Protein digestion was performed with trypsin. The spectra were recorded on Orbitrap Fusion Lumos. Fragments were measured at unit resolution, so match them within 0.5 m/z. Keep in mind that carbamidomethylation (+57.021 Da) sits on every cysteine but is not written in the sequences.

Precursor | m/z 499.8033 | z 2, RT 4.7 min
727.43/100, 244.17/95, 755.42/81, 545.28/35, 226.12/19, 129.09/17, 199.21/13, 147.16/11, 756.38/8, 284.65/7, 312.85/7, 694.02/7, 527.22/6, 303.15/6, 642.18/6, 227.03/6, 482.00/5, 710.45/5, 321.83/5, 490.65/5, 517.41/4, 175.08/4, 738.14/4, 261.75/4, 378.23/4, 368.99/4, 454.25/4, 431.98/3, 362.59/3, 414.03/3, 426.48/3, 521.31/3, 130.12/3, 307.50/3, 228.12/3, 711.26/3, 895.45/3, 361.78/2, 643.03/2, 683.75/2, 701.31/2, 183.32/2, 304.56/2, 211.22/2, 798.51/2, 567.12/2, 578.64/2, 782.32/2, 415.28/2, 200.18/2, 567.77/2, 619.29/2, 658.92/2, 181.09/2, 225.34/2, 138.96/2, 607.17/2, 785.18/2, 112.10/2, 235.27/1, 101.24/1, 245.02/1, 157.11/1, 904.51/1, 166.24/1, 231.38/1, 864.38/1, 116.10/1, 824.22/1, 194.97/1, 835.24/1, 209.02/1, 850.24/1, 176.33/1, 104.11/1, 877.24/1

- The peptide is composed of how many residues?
  Peptide length = 8 residues.

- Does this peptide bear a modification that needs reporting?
  The answer is no.

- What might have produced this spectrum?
  #1 DKLPLEKR, probability 90%

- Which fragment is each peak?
  175.08  y1
226.12  b2-H2O
244.17  b2
303.15  y2
378.23  y6++
454.25  b4
527.22  y4-H2O
545.28  y4
755.42  y6
756.38  y6 isotope

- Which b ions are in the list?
  b2 and b4.